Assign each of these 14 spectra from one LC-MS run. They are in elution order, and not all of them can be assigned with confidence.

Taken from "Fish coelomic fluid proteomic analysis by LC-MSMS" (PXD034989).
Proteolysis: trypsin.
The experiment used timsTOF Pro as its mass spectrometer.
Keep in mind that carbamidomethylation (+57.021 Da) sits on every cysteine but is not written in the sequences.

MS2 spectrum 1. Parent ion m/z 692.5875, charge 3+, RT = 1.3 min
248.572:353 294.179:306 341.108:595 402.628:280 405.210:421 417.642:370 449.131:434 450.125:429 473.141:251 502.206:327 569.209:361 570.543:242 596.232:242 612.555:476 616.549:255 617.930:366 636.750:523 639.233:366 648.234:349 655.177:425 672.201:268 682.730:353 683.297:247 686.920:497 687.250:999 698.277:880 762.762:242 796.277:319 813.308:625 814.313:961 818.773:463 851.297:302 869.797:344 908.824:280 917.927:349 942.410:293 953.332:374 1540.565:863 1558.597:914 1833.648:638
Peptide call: QNDCGDNSDEKDCDEFK
Certainty: 0.90
Elemental formula: C79H118N24O38S2 | Theoretical neutral mass: 2074.7480 Da | From protein: Complement component 6, duplicate 2 (c6, A0A674AXB7) | Stretches of unproven order: Q1-N2, D3-C4, G5-N7, S8-K11, C13-E15, F16-K17
Fragment matches:
248.572 353 ?
294.179 306 y2
341.108 595 b3-NH3
402.628 280 ?
405.210 421 y3-H2O
417.642 370 ?
449.131 434 ?
450.125 429 ?
473.141 251 ?
502.206 327 ?
569.209 361 ?
570.543 242 ?
596.232 242 ?
612.555 476 ?
616.549 255 ?
617.930 366 ?
636.750 523 y10^2
639.233 366 ?
648.234 349 ?
655.177 425 ?
672.201 268 b6-H2O
682.730 353 ?
683.297 247 ?
686.920 497 precursor-NH3^3
687.250 999 precursor-NH3^3 13C
698.277 880 y5
762.762 242 ?
796.277 319 y6-NH3
813.308 625 y6
814.313 961 ?
818.773 463 ?
851.297 302 y14-NH3^2
869.797 344 ?
908.824 280 y15-NH3^2
917.927 349 ?
942.410 293 ?
953.332 374 ?
1540.565 863 y13-H2O
1558.597 914 y13
1833.648 638 y15

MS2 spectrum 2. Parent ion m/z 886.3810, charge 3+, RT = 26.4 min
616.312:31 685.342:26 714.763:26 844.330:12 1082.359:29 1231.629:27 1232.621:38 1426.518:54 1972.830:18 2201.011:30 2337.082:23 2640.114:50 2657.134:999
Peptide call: CCHNGCGHVCIAPYTGKPGVCPR
Certainty: 0.60
Fragment matches:
616.312 31 y11^2
685.342 26 y6
714.763 26 ?
844.330 12 ?
1082.359 29 b9
1231.629 27 y11
1232.621 38 ?
1426.518 54 b12
1972.830 18 b17
2201.011 30 ?
2337.082 23 y21
2640.114 50 ?
2657.134 999 precursor

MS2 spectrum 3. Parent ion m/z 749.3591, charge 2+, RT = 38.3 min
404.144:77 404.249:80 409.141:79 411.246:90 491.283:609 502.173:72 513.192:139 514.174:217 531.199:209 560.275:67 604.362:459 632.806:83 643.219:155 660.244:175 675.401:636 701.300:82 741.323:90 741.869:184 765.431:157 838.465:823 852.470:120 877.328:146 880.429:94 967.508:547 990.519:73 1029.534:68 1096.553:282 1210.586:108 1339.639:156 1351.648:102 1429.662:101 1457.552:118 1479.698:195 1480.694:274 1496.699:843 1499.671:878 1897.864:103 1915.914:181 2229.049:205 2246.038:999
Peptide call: ASENEEYAISGSLK
Certainty: 0.99
Elemental formula: C63H100N16O26 | Theoretical neutral mass: 1496.6995 Da | From protein: Pumilio homolog 2-like (LOC115175039, A0A674EF59) | Stretches of unproven order: A1-S2, G11-K14
Fragment matches:
404.144 77 ?
404.249 80 y4
409.141 79 ?
411.246 90 ?
491.283 609 y5
502.173 72 internal ENEE
513.192 139 b5-H2O
514.174 217 b5-NH3
531.199 209 b5
560.275 67 ?
604.362 459 y6
632.806 83 ?
643.219 155 b6-NH3
660.244 175 b6
675.401 636 y7
701.300 82 ?
741.323 90 ?
741.869 184 ?
765.431 157 ?
838.465 823 y8
852.470 120 ?
877.328 146 b8-NH3
880.429 94 ?
967.508 547 y9
990.519 73 ?
1029.534 68 ?
1096.553 282 y10
1210.586 108 y11
1339.639 156 y12
1351.648 102 ?
1429.662 101 ?
1457.552 118 ?
1479.698 195 ?
1480.694 274 ?
1496.699 843 ?
1499.671 878 ?
1897.864 103 ?
1915.914 181 ?
2229.049 205 ?
2246.038 999 ?

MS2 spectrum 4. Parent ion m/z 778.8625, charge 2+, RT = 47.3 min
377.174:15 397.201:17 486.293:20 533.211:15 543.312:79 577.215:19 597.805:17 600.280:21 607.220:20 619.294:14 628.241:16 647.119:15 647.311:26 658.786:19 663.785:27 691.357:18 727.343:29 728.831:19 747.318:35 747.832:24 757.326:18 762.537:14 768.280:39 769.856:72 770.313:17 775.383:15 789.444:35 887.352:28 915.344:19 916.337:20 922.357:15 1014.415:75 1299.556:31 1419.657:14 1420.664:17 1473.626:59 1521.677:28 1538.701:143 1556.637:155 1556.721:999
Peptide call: HGSYCYFVGPEIK
Certainty: 0.90
Elemental formula: C72H101N17O20S | Theoretical neutral mass: 1555.7129 Da | Stretches of unproven order: G2-Y6, P10-K13
Fragment matches:
377.174 15 ?
397.201 17 ?
486.293 20 y4
533.211 15 ?
543.312 79 y5
577.215 19 ?
597.805 17 ?
600.280 21 ?
607.220 20 ?
619.294 14 ?
628.241 16 ?
647.119 15 ?
647.311 26 ?
658.786 19 ?
663.785 27 ?
691.357 18 ?
727.343 29 ?
728.831 19 ?
747.318 35 ?
747.832 24 ?
757.326 18 ?
762.537 14 ?
768.280 39 b6
769.856 72 precursor-H2O^2
770.313 17 ?
775.383 15 ?
789.444 35 y7
887.352 28 a7
915.344 19 b7
916.337 20 ?
922.357 15 ?
1014.415 75 b8
1299.556 31 ?
1419.657 14 y12
1420.664 17 y12 13C
1473.626 59 ?
1521.677 28 ?
1538.701 143 ?
1556.637 155 ?
1556.721 999 precursor

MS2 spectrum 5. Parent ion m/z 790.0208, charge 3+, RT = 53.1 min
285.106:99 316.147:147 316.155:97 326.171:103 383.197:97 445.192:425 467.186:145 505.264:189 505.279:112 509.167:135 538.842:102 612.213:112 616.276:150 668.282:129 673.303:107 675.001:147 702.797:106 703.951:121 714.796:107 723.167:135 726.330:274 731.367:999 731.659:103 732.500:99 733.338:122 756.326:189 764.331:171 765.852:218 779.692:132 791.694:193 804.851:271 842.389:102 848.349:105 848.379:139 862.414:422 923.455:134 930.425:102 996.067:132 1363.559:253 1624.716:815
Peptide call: SVEEIDAPVSM[Oxidation]ANM[Oxidation]MPETSAAR
Certainty: 0.90
Elemental formula: C95H158N26O38S3 | Theoretical neutral mass: 2367.0392 Da | From protein: Alpha-2-macroglobulin-like (LOC115206172, A0A673Z6X6) | Stretches of unproven order: S1-E3, I5-D6, S10-M14, P16-E17, T18-R22
Fragment matches:
285.106 99 ?
316.147 147 b3
316.155 97 ?
326.171 103 ?
383.197 97 ?
445.192 425 b4
467.186 145 ?
505.264 189 ?
505.279 112 y5
509.167 135 ?
538.842 102 ?
612.213 112 ?
616.276 150 internal PVSM[Oxidation]AN
668.282 129 ?
673.303 107 b6
675.001 147 ?
702.797 106 ?
703.951 121 ?
714.796 107 y13^2
723.167 135 ?
726.330 274 b7-H2O
731.367 999 y7
731.659 103 ?
732.500 99 ?
733.338 122 ?
756.326 189 ?
764.331 171 y14^2
765.852 218 ?
779.692 132 ?
791.694 193 ?
804.851 271 ?
842.389 102 ?
848.349 105 ?
848.379 139 y16^2
862.414 422 y8
923.455 134 ?
930.425 102 ?
996.067 132 ?
1363.559 253 ?
1624.716 815 y15

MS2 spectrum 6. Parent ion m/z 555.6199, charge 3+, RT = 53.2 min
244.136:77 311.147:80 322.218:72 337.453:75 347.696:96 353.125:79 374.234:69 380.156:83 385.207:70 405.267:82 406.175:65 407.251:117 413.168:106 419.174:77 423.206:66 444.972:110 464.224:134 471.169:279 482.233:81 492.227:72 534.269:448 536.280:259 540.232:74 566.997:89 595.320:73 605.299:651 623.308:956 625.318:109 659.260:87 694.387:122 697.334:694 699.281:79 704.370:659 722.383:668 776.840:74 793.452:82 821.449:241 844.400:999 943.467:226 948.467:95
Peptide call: VLHGESVVFYCLNK
Certainty: 0.99
Elemental formula: C76H117N19O21S | Theoretical neutral mass: 1663.8392 Da | Stretches of unproven order: V1-E5, C11-K14
Fragment matches:
244.136 77 ?
311.147 80 ?
322.218 72 ?
337.453 75 ?
347.696 96 ?
353.125 79 ?
374.234 69 ?
380.156 83 ?
385.207 70 ?
405.267 82 ?
406.175 65 ?
407.251 117 ?
413.168 106 ?
419.174 77 ?
423.206 66 ?
444.972 110 ?
464.224 134 ?
471.169 279 internal FYC
482.233 81 ?
492.227 72 ?
534.269 448 y4
536.280 259 b5
540.232 74 ?
566.997 89 ?
595.320 73 a6
605.299 651 b6-H2O
623.308 956 b6
625.318 109 ?
659.260 87 ?
694.387 122 a7
697.334 694 y5
699.281 79 ?
704.370 659 b7-H2O
722.383 668 b7
776.840 74 ?
793.452 82 a8
821.449 241 b8
844.400 999 y6
943.467 226 y7
948.467 95 ?

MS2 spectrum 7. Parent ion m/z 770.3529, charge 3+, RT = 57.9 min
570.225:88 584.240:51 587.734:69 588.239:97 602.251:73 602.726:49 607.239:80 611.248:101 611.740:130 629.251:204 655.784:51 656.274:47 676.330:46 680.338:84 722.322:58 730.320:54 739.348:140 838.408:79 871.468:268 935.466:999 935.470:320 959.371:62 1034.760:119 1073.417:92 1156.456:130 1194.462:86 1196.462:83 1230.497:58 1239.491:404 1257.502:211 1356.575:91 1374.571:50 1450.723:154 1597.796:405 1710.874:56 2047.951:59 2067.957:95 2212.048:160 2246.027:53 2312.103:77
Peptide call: EDTFHVDDNTTVPVQMM[Oxidation]SVK
Certainty: 0.45
Competing matches: EDTFHVDDNTTVPVQM[Oxidation]MSVK, probability 0.45
The peaks do not settle the modification site.
Fragment matches, assuming the first:
570.225 88 ?
584.240 51 ?
587.734 69 b10^2
588.239 97 b10^2 13C
602.251 73 ?
602.726 49 ?
607.239 80 ?
611.248 101 ?
611.740 130 ?
629.251 204 b11-H2O^2
655.784 51 ?
656.274 47 ?
676.330 46 ?
680.338 84 ?
722.322 58 y6-NH3
730.320 54 ?
739.348 140 y6
838.408 79 y7
871.468 268 y8-CH4SO
935.466 999 ?
935.470 320 y8
959.371 62 b8
1034.760 119 ?
1073.417 92 b9
1156.456 130 b10-H2O
1194.462 86 ?
1196.462 83 ?
1230.497 58 ?
1239.491 404 ?
1257.502 211 b11-H2O
1356.575 91 b12-H2O
1374.571 50 b12
1450.723 154 ?
1597.796 405 ?
1710.874 56 ?
2047.951 59 y18-NH3
2067.957 95 ?
2212.048 160 ?
2246.027 53 ?
2312.103 77 ?
Likely also present: VGSNENIFVESQDHAGGPLNVK, 3+, precursor 771.05. Ions: y14 1450.723, y15 1597.796, y16 1710.874, y21 2212.048

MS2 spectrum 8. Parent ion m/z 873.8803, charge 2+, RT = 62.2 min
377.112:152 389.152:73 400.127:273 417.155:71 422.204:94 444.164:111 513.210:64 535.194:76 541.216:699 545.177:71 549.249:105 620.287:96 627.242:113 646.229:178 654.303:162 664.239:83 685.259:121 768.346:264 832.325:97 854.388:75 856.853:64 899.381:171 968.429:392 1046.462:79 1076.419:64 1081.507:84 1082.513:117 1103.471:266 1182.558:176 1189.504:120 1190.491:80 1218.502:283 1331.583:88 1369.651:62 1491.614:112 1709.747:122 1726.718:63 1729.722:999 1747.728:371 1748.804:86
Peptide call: QQCINGFMNLPHCQ
Certainty: 0.99
Elemental formula: C72H111N23O22S3 | Theoretical neutral mass: 1745.7436 Da | From protein: Sushi domain-containing protein (LOC115158775, A0A674A7T7) | Stretches of unproven order: Q1-C3, I4-N5, H12-Q14
Fragment matches:
377.112 152 ?
389.152 73 ?
400.127 273 b3-NH3
417.155 71 b3
422.204 94 ?
444.164 111 y3
513.210 64 b4-NH3
535.194 76 ?
541.216 699 y4
545.177 71 ?
549.249 105 ?
620.287 96 ?
627.242 113 ?
646.229 178 ?
654.303 162 y5
664.239 83 ?
685.259 121 ?
768.346 264 y6
832.325 97 ?
854.388 75 ?
856.853 64 ?
899.381 171 y7
968.429 392 ?
1046.462 79 y8
1076.419 64 b9-NH3
1081.507 84 ?
1082.513 117 ?
1103.471 266 y9
1182.558 176 ?
1189.504 120 b10-NH3
1190.491 80 ?
1218.502 283 ?
1331.583 88 ?
1369.651 62 ?
1491.614 112 ?
1709.747 122 ?
1726.718 63 ?
1729.722 999 ?
1747.728 371 ?
1748.804 86 ?
Likely also present: CDTWTINSFADGETK, 2+, precursor 872.88. Ions: b3 377.112, y5 549.249, y6 620.287, b5 664.239, y8 854.388, y9 968.429, y10 1081.507, y11 1182.558

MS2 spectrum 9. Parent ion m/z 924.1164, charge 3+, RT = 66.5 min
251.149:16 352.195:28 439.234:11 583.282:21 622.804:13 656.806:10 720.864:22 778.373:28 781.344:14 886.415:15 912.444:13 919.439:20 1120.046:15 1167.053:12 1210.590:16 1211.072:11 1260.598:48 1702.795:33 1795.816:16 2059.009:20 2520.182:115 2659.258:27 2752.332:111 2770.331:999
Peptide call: IHTSGSESVAVFDPVATAHDDTLLCK
Certainty: 0.90
Elemental formula: C119H188N32O42S | Theoretical neutral mass: 2769.3280 Da | Stretches of unproven order: G5-S6, S8-V11, P14-V15, A16-K26
Fragment matches:
251.149 16 b2
352.195 28 b3
439.234 11 b4
583.282 21 b6
622.804 13 y11^2
656.806 10 b13-H2O^2
720.864 22 y13^2
778.373 28 y14^2
781.344 14 b8-H2O
886.415 15 y25^3
912.444 13 ?
919.439 20 ?
1120.046 15 ?
1167.053 12 b23-H2O^2
1210.590 16 ?
1211.072 11 ?
1260.598 48 y24^2
1702.795 33 y15
1795.816 16 ?
2059.009 20 y19
2520.182 115 y24
2659.258 27 ?
2752.332 111 ?
2770.331 999 precursor

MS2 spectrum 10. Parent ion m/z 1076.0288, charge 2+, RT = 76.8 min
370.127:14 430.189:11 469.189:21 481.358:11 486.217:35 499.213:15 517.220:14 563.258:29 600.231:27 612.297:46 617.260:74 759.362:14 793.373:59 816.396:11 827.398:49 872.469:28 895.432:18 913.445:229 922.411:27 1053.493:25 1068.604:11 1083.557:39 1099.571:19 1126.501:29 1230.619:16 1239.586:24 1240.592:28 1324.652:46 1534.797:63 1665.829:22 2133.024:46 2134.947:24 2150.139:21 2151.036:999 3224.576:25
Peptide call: QEEVMPLPEPEPVIECVR
Certainty: 0.90
Elemental formula: C93H151N23O31S2 | Theoretical neutral mass: 2150.0388 Da | Stretches of unproven order: Q1-V4, P6-L7, P8-E9, P10-E11, P12-I14, E15-R18
Fragment matches:
370.127 14 b3-NH3
430.189 11 ?
469.189 21 b4-NH3
481.358 11 ?
486.217 35 b4
499.213 15 ?
517.220 14 ?
563.258 29 y4
600.231 27 b5-NH3
612.297 46 ?
617.260 74 b5
759.362 14 ?
793.373 59 ?
816.396 11 ?
827.398 49 b7
872.469 28 y7
895.432 18 ?
913.445 229 ?
922.411 27 ?
1053.493 25 b9
1068.604 11 ?
1083.557 39 ?
1099.571 19 ?
1126.501 29 ?
1230.619 16 ?
1239.586 24 ?
1240.592 28 ?
1324.652 46 y11
1534.797 63 y13
1665.829 22 y14
2133.024 46 ?
2134.947 24 ?
2150.139 21 ?
2151.036 999 precursor
3224.576 25 ?

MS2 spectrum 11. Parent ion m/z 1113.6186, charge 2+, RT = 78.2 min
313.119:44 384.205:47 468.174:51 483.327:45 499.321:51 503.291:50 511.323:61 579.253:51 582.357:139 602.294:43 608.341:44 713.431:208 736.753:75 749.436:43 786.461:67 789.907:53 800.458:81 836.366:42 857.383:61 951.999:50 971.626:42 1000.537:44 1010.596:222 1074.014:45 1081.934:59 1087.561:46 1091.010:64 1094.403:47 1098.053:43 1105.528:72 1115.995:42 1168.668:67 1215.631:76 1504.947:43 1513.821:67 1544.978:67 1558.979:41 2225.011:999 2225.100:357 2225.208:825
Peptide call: LLVGQAKGFGSSAPLSPIQTVR
Certainty: 0.90
Elemental formula: C100H168N28O29 | Theoretical neutral mass: 2225.2532 Da | From protein: Alpha-2-macroglobulin-like (LOC115163232, A0A674CID2) | Stretches of unproven order: V3-Q5, K7-S11, S12-A13, P14-L15, P17-I18, Q19-R22
Fragment matches:
313.119 44 ?
384.205 47 ?
468.174 51 ?
483.327 45 a5
499.321 51 ?
503.291 50 y4
511.323 61 b5
579.253 51 ?
582.357 139 b6
602.294 43 ?
608.341 44 ?
713.431 208 y6
736.753 75 ?
749.436 43 ?
786.461 67 ?
789.907 53 ?
800.458 81 y7
836.366 42 ?
857.383 61 ?
951.999 50 ?
971.626 42 ?
1000.537 44 y20^2
1010.596 222 y9
1074.014 45 ?
1081.934 59 ?
1087.561 46 ?
1091.010 64 ?
1094.403 47 ?
1098.053 43 ?
1105.528 72 ?
1115.995 42 ?
1168.668 67 y11
1215.631 76 ?
1504.947 43 ?
1513.821 67 b16
1544.978 67 ?
1558.979 41 ?
2225.011 999 ?
2225.100 357 ?
2225.208 825 ?

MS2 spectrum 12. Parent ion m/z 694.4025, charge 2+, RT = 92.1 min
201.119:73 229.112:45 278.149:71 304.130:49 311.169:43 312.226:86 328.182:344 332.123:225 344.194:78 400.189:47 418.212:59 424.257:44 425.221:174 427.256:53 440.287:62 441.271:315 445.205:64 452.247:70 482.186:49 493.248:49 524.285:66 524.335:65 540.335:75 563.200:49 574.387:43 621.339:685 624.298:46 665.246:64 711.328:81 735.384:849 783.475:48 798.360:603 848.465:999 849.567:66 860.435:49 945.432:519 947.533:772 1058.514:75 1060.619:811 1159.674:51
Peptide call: DLVLVLNPVFMK
Certainty: 0.99
Elemental formula: C66H110N14O16S | Theoretical neutral mass: 1386.7945 Da | Stretches of unproven order: D1-L2, M11-K12
Fragment matches:
201.119 73 a2
229.112 45 ?
278.149 71 y2
304.130 49 ?
311.169 43 internal NPV
312.226 86 internal VLV
328.182 344 b3
332.123 225 ?
344.194 78 internal PVF
400.189 47 ?
418.212 59 ?
424.257 44 ?
425.221 174 y3
427.256 53 ?
440.287 62 internal LVLN
441.271 315 b4
445.205 64 ?
452.247 70 ?
482.186 49 ?
493.248 49 ?
524.285 66 y4
524.335 65 ?
540.335 75 b5
563.200 49 ?
574.387 43 ?
621.339 685 y5
624.298 46 ?
665.246 64 ?
711.328 81 ?
735.384 849 y6
783.475 48 ?
798.360 603 ?
848.465 999 y7
849.567 66 ?
860.435 49 ?
945.432 519 ?
947.533 772 y8
1058.514 75 ?
1060.619 811 y9
1159.674 51 y10

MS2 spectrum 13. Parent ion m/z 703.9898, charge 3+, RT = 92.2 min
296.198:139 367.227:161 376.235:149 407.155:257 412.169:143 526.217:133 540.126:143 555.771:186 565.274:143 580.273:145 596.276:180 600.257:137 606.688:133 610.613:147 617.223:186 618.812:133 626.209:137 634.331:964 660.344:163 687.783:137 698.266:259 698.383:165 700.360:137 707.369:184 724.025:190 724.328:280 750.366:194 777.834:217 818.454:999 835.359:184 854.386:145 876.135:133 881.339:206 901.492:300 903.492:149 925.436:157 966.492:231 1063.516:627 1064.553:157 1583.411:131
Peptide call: YQDFLGEEYM[Oxidation]IAMQSLR
Certainty: 0.90
Elemental formula: C93H140N22O30S2 | Theoretical neutral mass: 2108.9547 Da | Stretches of unproven order: Y1-D3, F4-G6, E7-M10, I11-A12, M13-R17
Fragment matches:
296.198 139 ?
367.227 161 ?
376.235 149 ?
407.155 257 b3
412.169 143 ?
526.217 133 ?
540.126 143 ?
555.771 186 y9-H2O^2
565.274 143 ?
580.273 145 ?
596.276 180 ?
600.257 137 ?
606.688 133 ?
610.613 147 ?
617.223 186 ?
618.812 133 ?
626.209 137 ?
634.331 964 y5
660.344 163 ?
687.783 137 ?
698.266 259 ?
698.383 165 ?
700.360 137 ?
707.369 184 ?
724.025 190 ?
724.328 280 b6
750.366 194 ?
777.834 217 ?
818.454 999 y7
835.359 184 b7-H2O
854.386 145 ?
876.135 133 ?
881.339 206 ?
901.492 300 y8-CH4SO
903.492 149 ?
925.436 157 ?
966.492 231 ?
1063.516 627 ?
1064.553 157 y9-CH4SO
1583.411 131 ?

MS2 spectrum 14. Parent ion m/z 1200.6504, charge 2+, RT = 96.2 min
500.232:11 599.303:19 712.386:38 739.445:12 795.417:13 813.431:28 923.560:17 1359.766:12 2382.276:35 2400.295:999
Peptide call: VPTTEAITVETTAYALLTAVAHK
Certainty: 0.90
Elemental formula: C108H178N26O35 | Theoretical neutral mass: 2399.2948 Da | Stretches of unproven order: V1-A6, V9-E10, T11-Y14, A15-L16, L17-K23
Fragment matches:
500.232 11 ?
599.303 19 b6
712.386 38 b7
739.445 12 y7
795.417 13 b8-H2O
813.431 28 b8
923.560 17 y9
1359.766 12 y13
2382.276 35 ?
2400.295 999 precursor